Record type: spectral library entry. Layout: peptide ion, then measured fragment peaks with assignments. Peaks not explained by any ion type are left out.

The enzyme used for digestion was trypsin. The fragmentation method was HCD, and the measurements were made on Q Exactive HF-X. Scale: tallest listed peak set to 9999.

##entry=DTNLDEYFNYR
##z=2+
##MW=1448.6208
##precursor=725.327
#m/z | Relative intensity | annotation
136.078 | 2690 | immonium Y
175.121 | 1071 | y1+
189.089 | 2102 | a2+
199.074 | 2180 | b2-H2O+
200.142 | 2362 | internal NL-CO
216.101 | 537 | internal TN
217.085 | 2116 | b2+
228.138 | 1540 | internal NL
313.118 | 2929 | b3-H2O+
331.129 | 3664 | b3+
338.187 | 929 | y2+
343.165 | 537 | internal NLD
444.215 | 899 | b4+
452.230 | 1645 | y3+
599.302 | 3425 | y4+
762.367 | 4314 | y5+
873.397 | 745 | y6-H2O+
891.412 | 4624 | y6+
1006.439 | 9999 | y7+
1119.524 | 2644 | y8+
1233.569 | 1070 | y9+
Est. probability: 99%